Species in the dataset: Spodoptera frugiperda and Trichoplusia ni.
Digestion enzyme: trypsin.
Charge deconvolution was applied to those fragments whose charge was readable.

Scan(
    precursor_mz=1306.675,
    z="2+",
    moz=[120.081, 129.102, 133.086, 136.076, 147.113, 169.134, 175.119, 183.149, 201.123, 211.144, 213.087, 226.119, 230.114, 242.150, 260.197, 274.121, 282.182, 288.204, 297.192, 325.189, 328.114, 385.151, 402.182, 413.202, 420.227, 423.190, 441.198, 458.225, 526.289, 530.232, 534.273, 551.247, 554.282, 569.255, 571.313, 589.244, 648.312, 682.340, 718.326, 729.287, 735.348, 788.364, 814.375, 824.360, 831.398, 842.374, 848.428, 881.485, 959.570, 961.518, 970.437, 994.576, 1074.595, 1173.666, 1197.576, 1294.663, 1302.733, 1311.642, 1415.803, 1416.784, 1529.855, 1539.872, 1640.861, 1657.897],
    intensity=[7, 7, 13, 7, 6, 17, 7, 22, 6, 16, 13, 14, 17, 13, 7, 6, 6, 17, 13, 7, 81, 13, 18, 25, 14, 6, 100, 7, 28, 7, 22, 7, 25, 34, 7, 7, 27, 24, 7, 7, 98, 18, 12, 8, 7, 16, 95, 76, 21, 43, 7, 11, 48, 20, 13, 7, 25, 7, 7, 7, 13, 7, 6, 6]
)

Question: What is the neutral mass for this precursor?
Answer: 2611.335 Da, i.e. (m/z − 1.00728) × 2.

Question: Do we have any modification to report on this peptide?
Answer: Yes, carbamidomethylation on C7 and carbamidomethylation on C20.

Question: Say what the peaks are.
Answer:
y1-H2O 129.102
y1 147.113
a2 183.149
internal-LS 201.123
b2 211.144
internal-PD 213.087
internal-IQ 242.150
y2 260.197
internal-C(cam)L 274.121
internal-PDD 328.114
internal-IQC(cam) 402.182
a4 413.202
y3 420.227
b4-H2O 423.190
b4 441.198
a5 526.289
y4 534.273
b5 554.282
internal-PDDIQ 569.255
y5 648.312
b6 682.340
y6-NH3 718.326
internal-PDDIQC(cam) 729.287
y6 735.348
a7 814.375
b7-H2O 824.360
y7-NH3 831.398
b7 842.374
y7 848.428
y8 961.518
y9 1074.595
y10 1173.666
b10 1197.576
y11 1302.733
y12 1415.803
y13 1529.855
y14-NH3 1640.861
y14 1657.897

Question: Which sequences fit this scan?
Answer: LPDDIQC(cam)LQNLEVLILSNNC(cam)LK (99%)

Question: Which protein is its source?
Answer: Leucine-rich repeat protein soc-2 homolog (LOC118269631, A0A9R0EKT4, Spodoptera frugiperda), residues 403 to 424 (other genes whose proteins hold it: 2).

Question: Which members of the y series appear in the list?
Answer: y1, y2, y3, y4, y5, y6, y7, y8, y9, y10, y11, y12, y13 and y14.

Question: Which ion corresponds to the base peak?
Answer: m/z 441.198 represents b4, namely the first 4 residues (LPDD), charge 1+.

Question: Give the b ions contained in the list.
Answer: b2, b4, b5, b6, b7 and b10.